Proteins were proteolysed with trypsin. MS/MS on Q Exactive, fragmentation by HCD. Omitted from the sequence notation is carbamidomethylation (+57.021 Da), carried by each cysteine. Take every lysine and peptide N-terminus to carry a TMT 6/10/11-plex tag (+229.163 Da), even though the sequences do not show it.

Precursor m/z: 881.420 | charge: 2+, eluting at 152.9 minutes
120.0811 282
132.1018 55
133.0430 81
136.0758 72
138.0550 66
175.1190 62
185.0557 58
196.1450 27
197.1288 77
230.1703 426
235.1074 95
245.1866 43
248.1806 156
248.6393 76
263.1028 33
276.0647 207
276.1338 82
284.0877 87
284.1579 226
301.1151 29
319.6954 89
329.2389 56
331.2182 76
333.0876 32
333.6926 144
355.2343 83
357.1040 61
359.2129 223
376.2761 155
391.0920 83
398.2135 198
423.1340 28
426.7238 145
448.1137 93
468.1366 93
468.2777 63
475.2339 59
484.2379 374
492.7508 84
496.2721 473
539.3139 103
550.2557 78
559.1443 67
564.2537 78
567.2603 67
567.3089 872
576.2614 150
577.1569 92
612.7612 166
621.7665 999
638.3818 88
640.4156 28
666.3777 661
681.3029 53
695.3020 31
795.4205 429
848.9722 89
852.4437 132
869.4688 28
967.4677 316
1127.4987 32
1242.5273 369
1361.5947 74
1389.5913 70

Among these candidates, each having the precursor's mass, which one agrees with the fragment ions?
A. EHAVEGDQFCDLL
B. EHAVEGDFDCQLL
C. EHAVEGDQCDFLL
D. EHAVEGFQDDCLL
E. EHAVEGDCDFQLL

Final answer: E, EHAVEGDCDFQLL.

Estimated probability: 0.99
Ions assigned:
mz,ion
132.1018,y1
245.1866,y2
359.2129,b1
496.2721,b2
567.3089,b3
666.3777,b4
795.4205,b5
852.4437,b6
426.7238,b6++
967.4677,b7
484.2379,b7++
1127.4987,b8
564.2537,b8++
1242.5273,b9
621.7665,b9++
1389.5913,b10
695.3020,b10++
355.2343,y3-H2O
475.2339,b7-H2O++
612.7612,b9-H2O++
331.2182,a1
468.2777,a2
539.3139,a3
638.3818,a4
1361.5947,a10
235.1074,int. DF-CO
263.1028,int. DF
276.0647,int. DC
276.1338,int. FQ
333.0876,int. GDC
391.0920,int. DCD
423.1340,int. CDF
448.1137,int. GDCD
120.0811,imm F
133.0430,imm C(cam)
230.1703,intact tag